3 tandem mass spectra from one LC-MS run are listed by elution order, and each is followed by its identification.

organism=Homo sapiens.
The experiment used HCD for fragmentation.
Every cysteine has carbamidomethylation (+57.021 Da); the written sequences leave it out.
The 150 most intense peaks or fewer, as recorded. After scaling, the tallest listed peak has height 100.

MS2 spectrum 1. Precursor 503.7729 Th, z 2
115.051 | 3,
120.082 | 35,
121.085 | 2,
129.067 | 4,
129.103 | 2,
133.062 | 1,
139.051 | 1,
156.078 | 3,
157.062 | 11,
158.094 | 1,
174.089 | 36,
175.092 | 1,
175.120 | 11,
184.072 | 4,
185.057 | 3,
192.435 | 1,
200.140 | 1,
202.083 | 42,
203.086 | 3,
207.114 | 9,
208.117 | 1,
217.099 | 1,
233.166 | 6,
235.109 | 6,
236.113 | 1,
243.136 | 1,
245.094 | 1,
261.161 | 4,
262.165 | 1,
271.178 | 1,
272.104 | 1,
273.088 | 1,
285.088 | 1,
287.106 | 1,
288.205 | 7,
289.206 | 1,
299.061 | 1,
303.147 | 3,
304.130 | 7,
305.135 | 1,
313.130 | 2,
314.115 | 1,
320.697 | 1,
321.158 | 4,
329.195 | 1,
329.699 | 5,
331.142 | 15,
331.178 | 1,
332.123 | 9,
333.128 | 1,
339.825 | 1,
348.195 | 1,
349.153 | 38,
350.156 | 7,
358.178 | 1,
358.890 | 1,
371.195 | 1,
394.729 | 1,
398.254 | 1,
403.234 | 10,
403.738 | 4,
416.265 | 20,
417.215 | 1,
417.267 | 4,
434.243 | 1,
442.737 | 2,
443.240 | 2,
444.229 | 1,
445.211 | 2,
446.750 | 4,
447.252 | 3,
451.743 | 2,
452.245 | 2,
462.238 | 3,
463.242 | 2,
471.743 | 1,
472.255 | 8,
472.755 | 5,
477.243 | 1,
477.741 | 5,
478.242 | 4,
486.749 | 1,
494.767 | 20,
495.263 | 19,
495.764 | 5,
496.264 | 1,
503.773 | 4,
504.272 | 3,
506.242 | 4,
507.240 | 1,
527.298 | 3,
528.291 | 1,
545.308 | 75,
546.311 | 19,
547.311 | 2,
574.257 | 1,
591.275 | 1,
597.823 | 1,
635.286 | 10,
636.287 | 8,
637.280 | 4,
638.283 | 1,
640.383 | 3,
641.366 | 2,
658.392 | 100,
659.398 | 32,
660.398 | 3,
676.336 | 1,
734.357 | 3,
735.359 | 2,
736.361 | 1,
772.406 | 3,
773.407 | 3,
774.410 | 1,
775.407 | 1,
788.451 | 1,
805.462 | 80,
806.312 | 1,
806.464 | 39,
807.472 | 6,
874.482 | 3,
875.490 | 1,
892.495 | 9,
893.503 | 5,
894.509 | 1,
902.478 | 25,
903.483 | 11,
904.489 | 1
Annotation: 175.120 -> y1 +R, 288.205 -> y2 +L, 416.265 -> y3 +Q, 545.308 -> y4 +E, 658.392 -> y5 +L, 329.699 -> y5^2, 805.462 -> y6 +F, 403.234 -> y6^2, 892.495 -> y7 +S, 446.750 -> y7^2, 202.083 -> b2 +NS, 349.153 -> b3 +F, 462.238 -> b4 +L, 158.094 -> y1-NH3, 271.178 -> y2-NH3, 398.254 -> y3-H2O, 527.298 -> y4-H2O, 640.383 -> y5-H2O, 641.366 -> y5-NH3, 320.697 -> y5-H2O^2, 874.482 -> y7-H2O, 184.072 -> b2-H2O, 185.057 -> b2-NH3, 331.142 -> b3-H2O, 332.123 -> b3-NH3, 444.229 -> b4-H2O, 445.211 -> b4-NH3, 574.257 -> b5-NH3, 174.089 -> a2, 321.158 -> a3, 434.243 -> a4, 494.767 -> precursor-H2O^2, 503.773 -> precursor^2, 207.114 -> int. SF-CO, 217.099 -> int. SF-H2O, 233.166 -> int. FL-CO, 235.109 -> int. SF, 243.136 -> int. LE, 261.161 -> int. FL, 348.195 -> int. SFL, 371.195 -> int. LEQ, 120.082 -> imm F, 121.085 -> imm F iso1, 175.092 -> a2 iso1, 203.086 -> b2 iso1, 208.117 -> int. SF-CO iso1, 236.113 -> int. SF iso1, 262.165 -> int. FL iso1, 289.206 -> y2 iso1, 333.128 -> b3-NH3 iso1, 350.156 -> b3 iso1, 403.738 -> y6^2 iso1, 417.267 -> y3 iso1, 447.252 -> y7^2 iso1, 463.242 -> b4 iso1, 504.272 -> precursor^2 iso1, 546.311 -> y4 iso1, 547.311 -> y4 iso2, 659.398 -> y5 iso1, 660.398 -> y5 iso2, 806.464 -> y6 iso1, 807.472 -> y6 iso2, 875.490 -> y7-H2O iso1, 893.503 -> y7 iso1, 894.509 -> y7 iso2
ID: NSFLEQLR, near certain, 99%
Mass error: +6.9 ppm
Protein match: D-aminoacyl-tRNA deacylase 1 (DTD1, Q8TEA8)

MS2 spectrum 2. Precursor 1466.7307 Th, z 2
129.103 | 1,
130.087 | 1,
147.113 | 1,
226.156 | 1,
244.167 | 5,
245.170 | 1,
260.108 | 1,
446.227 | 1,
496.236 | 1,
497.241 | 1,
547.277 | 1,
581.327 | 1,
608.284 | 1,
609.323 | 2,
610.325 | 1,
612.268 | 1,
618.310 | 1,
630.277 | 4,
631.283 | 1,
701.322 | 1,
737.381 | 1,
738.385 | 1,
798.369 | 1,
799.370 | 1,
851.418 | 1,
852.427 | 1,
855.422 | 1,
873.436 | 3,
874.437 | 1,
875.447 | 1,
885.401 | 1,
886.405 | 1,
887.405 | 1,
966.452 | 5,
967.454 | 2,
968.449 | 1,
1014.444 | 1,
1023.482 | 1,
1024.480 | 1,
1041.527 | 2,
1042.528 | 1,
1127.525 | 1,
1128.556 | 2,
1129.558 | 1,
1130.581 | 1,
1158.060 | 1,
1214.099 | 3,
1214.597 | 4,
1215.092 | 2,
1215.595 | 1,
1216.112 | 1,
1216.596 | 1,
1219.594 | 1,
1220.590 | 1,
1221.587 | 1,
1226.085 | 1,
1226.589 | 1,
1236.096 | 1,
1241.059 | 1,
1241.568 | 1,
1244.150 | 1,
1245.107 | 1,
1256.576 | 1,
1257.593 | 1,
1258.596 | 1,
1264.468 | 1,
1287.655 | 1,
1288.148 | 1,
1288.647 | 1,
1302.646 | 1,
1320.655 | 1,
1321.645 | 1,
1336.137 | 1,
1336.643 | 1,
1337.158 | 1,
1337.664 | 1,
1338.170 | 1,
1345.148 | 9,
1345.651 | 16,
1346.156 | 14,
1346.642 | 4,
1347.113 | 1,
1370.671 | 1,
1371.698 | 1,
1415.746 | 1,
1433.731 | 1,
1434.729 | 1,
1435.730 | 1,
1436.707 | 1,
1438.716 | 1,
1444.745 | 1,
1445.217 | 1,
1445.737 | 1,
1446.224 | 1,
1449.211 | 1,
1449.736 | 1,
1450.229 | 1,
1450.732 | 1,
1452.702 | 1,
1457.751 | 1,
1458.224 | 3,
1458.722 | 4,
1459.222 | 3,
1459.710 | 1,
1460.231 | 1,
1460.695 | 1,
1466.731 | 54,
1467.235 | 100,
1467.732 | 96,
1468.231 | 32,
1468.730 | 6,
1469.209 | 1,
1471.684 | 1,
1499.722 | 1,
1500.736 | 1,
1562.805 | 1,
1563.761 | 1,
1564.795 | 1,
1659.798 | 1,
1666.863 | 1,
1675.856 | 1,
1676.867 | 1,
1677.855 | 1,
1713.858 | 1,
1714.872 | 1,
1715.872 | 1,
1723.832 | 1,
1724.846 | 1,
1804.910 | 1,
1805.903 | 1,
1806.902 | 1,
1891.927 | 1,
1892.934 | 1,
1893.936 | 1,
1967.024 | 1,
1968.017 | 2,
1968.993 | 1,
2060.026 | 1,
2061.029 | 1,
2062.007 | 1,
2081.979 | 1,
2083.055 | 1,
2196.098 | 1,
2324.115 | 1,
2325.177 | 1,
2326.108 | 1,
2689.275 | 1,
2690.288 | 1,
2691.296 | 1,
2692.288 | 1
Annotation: 147.113 -> y1 +K, 244.167 -> y2 +P, 446.227 -> y4 +SD, 547.277 -> y5 +T, 618.310 -> y6 +A, 873.436 -> y9 +PGT, 1041.527 -> y11 +PA, 1128.556 -> y12 +S, 1257.593 -> y13 +E, 1370.671 -> y14 +L, 1499.722 -> y15 +E, 1713.858 -> y17 +TI, 1967.024 -> y20 +GPV, 2196.098 -> y22 +ND, 2324.115 -> y23 +Q, 260.108 -> b2 +MQ, 496.236 -> b4 +VH, 609.323 -> b5 +I, 737.381 -> b6 +Q, 851.418 -> b7 +N, 966.452 -> b8 +D, 1023.482 -> b9 +G, 1219.594 -> b11 +PV, 1320.655 -> b12 +T, 1433.731 -> b13 +I, 1675.856 -> b15 +EL, 1804.910 -> b16 +E, 1891.927 -> b17 +S, 2060.026 -> b19 +PA, 1158.060 -> b22^2 +PGT, 1287.655 -> b25^2 +ATS, 2689.275 -> b26 +D, 1345.148 -> b26^2, 129.103 -> y1-H2O, 130.087 -> y1-NH3, 226.156 -> y2-H2O, 855.422 -> y9-H2O, 1892.934 -> y19-NH3, 1302.646 -> b12-H2O, 1336.137 -> b26-H2O^2, 581.327 -> a5, 1457.751 -> precursor-H2O^2, 1458.224 -> precursor-NH3^2, 1466.731 -> precursor^2, 245.170 -> y2 iso1, 497.241 -> b4 iso1, 610.325 -> b5 iso1, 738.385 -> b6 iso1, 852.427 -> b7 iso1, 874.437 -> y9 iso1, 875.447 -> y9 iso2, 967.454 -> b8 iso1, 1024.480 -> b9 iso1, 1042.528 -> y11 iso1, 1129.558 -> y12 iso1, 1220.590 -> b11 iso1, 1221.587 -> b11 iso2, 1258.596 -> y13 iso1, 1288.148 -> b25^2 iso1, 1288.647 -> b25^2 iso2, 1336.643 -> b26-H2O^2 iso1, 1345.651 -> b26^2 iso1, 1346.156 -> b26^2 iso2, 1434.729 -> b13 iso1, 1435.730 -> b13 iso2, 1458.722 -> precursor-NH3^2 iso1, 1459.222 -> precursor-NH3^2 iso2, 1467.235 -> precursor^2 iso1, 1467.732 -> precursor^2 iso2, 1468.231 -> precursor^2 iso3, 1500.736 -> y15 iso1, 1676.867 -> b15 iso1, 1714.872 -> y17 iso1, 1715.872 -> y17 iso2, 1805.903 -> b16 iso1, 1806.902 -> b16 iso2, 1893.936 -> y19-NH3 iso1, 1968.017 -> y20 iso1, 2061.029 -> b19 iso1, 2690.288 -> b26 iso1, 2691.296 -> b26 iso2, 2692.288 -> b26 iso3
ID: MQVHIQNDGPVTIELESPAPGTATSDPK, near certain, 99%
Mass error: +6.3 ppm
Protein match: D-aminoacyl-tRNA deacylase 1 (DTD1, Q8TEA8)

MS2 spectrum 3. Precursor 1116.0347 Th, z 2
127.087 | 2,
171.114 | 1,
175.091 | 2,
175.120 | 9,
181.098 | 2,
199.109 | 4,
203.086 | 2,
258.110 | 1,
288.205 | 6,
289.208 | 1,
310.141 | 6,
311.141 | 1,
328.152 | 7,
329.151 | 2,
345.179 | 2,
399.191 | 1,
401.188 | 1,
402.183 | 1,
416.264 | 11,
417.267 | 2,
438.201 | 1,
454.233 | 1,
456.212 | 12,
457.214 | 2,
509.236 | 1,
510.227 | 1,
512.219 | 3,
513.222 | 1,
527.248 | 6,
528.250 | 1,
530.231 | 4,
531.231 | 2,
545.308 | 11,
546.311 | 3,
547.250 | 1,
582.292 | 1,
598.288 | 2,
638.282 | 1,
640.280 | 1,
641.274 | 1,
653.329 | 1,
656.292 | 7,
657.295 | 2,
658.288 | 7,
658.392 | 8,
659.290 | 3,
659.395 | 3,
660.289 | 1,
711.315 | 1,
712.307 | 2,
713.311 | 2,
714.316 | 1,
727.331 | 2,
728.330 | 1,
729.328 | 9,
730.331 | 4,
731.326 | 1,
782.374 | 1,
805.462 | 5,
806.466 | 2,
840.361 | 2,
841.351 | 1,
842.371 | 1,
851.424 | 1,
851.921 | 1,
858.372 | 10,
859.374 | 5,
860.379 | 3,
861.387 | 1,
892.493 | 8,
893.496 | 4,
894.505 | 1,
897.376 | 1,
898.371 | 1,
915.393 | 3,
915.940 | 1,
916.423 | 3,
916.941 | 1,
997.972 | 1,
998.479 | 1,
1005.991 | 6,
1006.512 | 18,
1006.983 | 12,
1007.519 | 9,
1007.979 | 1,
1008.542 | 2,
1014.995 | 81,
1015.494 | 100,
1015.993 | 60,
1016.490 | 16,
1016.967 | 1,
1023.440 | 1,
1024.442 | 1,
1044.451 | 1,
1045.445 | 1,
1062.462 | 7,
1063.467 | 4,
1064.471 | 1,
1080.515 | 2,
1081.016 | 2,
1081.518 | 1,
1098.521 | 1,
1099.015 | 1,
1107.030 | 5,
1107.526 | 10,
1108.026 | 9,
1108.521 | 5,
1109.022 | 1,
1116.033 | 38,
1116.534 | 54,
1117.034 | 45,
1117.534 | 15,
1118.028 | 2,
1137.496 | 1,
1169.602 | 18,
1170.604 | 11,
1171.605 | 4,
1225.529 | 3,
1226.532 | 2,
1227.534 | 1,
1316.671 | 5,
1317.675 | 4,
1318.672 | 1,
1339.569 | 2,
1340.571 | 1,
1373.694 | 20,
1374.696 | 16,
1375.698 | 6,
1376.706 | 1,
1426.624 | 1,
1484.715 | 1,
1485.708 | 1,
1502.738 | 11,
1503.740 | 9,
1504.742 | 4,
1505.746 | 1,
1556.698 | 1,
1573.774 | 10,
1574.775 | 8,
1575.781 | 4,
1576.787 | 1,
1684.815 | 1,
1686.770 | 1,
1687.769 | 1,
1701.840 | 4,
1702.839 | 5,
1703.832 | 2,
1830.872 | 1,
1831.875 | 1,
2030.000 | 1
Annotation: 175.120 -> y1 +R, 288.205 -> y2 +L, 416.264 -> y3 +Q, 545.308 -> y4 +E, 658.392 -> y5 +L, 805.462 -> y6 +F, 892.493 -> y7 +S, 1169.602 -> y9 +YN, 1316.671 -> y10 +F, 1373.694 -> y11 +G, 1502.738 -> y12 +E, 1573.774 -> y13 +A, 1701.840 -> y14 +Q, 851.424 -> y14^2, 1830.872 -> y15 +E, 915.940 -> y15^2, 1014.995 -> y17^2 +PT, 1080.515 -> y18^2 +M, 203.086 -> b2 +AM, 401.188 -> b4 +PT, 530.231 -> b5 +E, 658.288 -> b6 +Q, 729.328 -> b7 +A, 858.372 -> b8 +E, 915.393 -> b9 +G, 1062.462 -> b10 +F, 1225.529 -> b11 +Y, 1339.569 -> b12 +N, 1686.770 -> b15 +SFL, 1484.715 -> y12-H2O, 1684.815 -> y14-NH3, 1005.991 -> y17-H2O^2, 512.219 -> b5-H2O, 640.280 -> b6-H2O, 711.315 -> b7-H2O, 712.307 -> b7-NH3, 840.361 -> b8-H2O, 841.351 -> b8-NH3, 897.376 -> b9-H2O, 898.371 -> b9-NH3, 1044.451 -> b10-H2O, 1045.445 -> b10-NH3, 175.091 -> a2, 1107.030 -> precursor-H2O^2, 1107.526 -> precursor-NH3^2, 1116.033 -> precursor^2, 171.114 -> int. PT-CO, 181.098 -> int. PT-H2O, 199.109 -> int. PT, 258.110 -> int. EQ, 310.141 -> int. PTE-H2O, 311.141 -> int. FY, 328.152 -> int. PTE, 456.212 -> int. PTEQ, 527.248 -> int. PTEQA, 656.292 -> int. PTEQAE, 289.208 -> y2 iso1, 417.267 -> y3 iso1, 457.214 -> int. PTEQ iso1, 513.222 -> b5-H2O iso1, 528.250 -> int. PTEQA iso1, 531.231 -> b5 iso1, 546.311 -> y4 iso1, 657.295 -> int. PTEQAE iso1, 659.290 -> b6 iso1, 659.395 -> y5 iso1, 660.289 -> b6 iso2, 730.331 -> b7 iso1, 806.466 -> y6 iso1, 851.921 -> y14^2 iso1, 859.374 -> b8 iso1, 860.379 -> b8 iso2, 861.387 -> b8 iso3, 893.496 -> y7 iso1, 894.505 -> y7 iso2, 1015.494 -> y17^2 iso1, 1015.993 -> y17^2 iso2, 1016.490 -> y17^2 iso3, 1063.467 -> b10 iso1, 1064.471 -> b10 iso2, 1081.016 -> y18^2 iso1, 1081.518 -> y18^2 iso2, 1108.026 -> precursor-NH3^2 iso1, 1108.521 -> precursor-NH3^2 iso2, 1109.022 -> precursor-NH3^2 iso3, 1116.534 -> precursor^2 iso1, 1117.034 -> precursor^2 iso2, 1117.534 -> precursor^2 iso3, 1170.604 -> y9 iso1, 1171.605 -> y9 iso2, 1226.532 -> b11 iso1, 1227.534 -> b11 iso2, 1317.675 -> y10 iso1, 1318.672 -> y10 iso2, 1340.571 -> b12 iso1, 1374.696 -> y11 iso1, 1375.698 -> y11 iso2, 1376.706 -> y11 iso3, 1485.708 -> y12-H2O iso1, 1503.740 -> y12 iso1, 1504.742 -> y12 iso2, 1505.746 -> y12 iso3, 1574.775 -> y13 iso1, 1575.781 -> y13 iso2, 1576.787 -> y13 iso3, 1687.769 -> b15 iso1, 1702.839 -> y14 iso1, 1703.832 -> y14 iso2, 1831.875 -> y15 iso1
ID: AMPTEQAEGFYNSFLEQLR, near certain, 99%
Mass error: +8.2 ppm
Protein match: D-aminoacyl-tRNA deacylase 1 (DTD1, Q8TEA8)